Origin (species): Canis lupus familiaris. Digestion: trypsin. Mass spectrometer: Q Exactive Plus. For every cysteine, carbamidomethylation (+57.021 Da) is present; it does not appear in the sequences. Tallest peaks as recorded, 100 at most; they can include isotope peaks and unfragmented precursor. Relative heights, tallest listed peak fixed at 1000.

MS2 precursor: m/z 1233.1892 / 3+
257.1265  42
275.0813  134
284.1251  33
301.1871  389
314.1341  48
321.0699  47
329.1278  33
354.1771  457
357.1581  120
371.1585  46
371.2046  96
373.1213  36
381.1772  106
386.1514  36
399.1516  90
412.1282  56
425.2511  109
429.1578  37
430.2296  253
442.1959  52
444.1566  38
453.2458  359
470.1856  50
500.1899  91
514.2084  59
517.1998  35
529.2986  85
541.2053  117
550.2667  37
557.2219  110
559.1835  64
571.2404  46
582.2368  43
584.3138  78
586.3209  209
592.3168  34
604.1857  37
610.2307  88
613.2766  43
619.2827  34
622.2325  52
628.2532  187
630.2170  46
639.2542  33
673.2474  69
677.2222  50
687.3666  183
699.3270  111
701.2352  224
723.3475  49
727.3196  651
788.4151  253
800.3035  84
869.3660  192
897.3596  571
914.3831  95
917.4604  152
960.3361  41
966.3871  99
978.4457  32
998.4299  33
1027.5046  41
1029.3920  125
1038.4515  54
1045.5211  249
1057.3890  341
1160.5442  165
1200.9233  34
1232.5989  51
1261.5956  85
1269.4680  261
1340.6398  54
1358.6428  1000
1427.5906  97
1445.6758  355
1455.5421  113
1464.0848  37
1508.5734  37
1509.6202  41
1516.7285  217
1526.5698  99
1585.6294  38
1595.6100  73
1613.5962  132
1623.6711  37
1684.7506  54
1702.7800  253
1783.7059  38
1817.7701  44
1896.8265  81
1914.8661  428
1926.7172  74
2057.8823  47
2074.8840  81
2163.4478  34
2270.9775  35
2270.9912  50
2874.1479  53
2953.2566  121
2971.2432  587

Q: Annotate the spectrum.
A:
301.1871,y3 +GPK
430.2296,y4 +E
529.2986,y5 +V
586.3209,y6 +G
687.3666,y7 +T
788.4151,y8 +T
917.4604,y9 +E
1045.5211,y10 +Q
1160.5442,y11 +D
1261.5956,y12 +T
1358.6428,y13 +P
1445.6758,y14 +S
723.3475,y14++
1516.7285,y15 +A
1702.7800,y17 +GE
1914.8661,y19 +PD
2074.8840,y20 +C
2270.9912,y22 +PV
2971.2432,y28
275.0813,b2 +NC
429.1578,b4 +PG
500.1899,b5 +A
628.2532,b6 +Q
727.3196,b7 +V
978.4457,b10 +PPG
1623.6711,b15
1783.7059,b16 +C
1027.5046,y10-H2O
1340.6398,y13-H2O
1684.7506,y17-H2O
2057.8823,y20-NH3
2953.2566,y28-H2O
412.1282,b4-NH3
699.3270,a7
257.1265,int GAQ
284.1251,int PGE
314.1341,int PTD
321.0699,int CC
354.1771,int PGAQ
357.1581,int CPV
381.1772,int PPGE
386.1514,int CPGA
399.1516,int PDGE
442.1959,int PTDQ
444.1566,int PGEC
453.2458,int PGAQV
470.1856,int PDGEA
541.2053,int PPGEC
557.2219,int PDGEAS
571.2404,int PTDQE
604.1857,int PGECC
701.2352,int PPGECC

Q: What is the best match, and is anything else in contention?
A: NCPGAQVPPGECCPVCPDGEASPTDQETTGVEGPK - 99%